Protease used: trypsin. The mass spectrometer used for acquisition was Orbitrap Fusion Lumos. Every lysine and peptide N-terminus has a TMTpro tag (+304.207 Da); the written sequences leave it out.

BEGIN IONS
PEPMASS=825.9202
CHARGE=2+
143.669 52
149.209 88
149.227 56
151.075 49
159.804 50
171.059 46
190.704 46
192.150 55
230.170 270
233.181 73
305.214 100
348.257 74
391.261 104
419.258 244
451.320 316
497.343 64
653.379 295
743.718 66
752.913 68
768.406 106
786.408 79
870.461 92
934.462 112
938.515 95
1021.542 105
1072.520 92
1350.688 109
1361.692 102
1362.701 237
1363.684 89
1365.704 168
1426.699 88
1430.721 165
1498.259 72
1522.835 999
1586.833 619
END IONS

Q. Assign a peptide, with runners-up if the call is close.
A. NM[Oxidation]M[Oxidation]GLDSDK (confident, 99%)

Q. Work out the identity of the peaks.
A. 305.214 is cleaved tag, 391.261 is a1, 419.258 is b1, 451.320 is y1, 653.379 is y3, 768.406 is y4, 934.462 is b6-CH4SO, 938.515 is y6

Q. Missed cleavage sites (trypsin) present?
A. None present.

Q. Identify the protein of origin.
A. Myelin protein P0 (Mpz, A0A5F8MPM4), residues 304 to 312.

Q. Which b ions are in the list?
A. b1.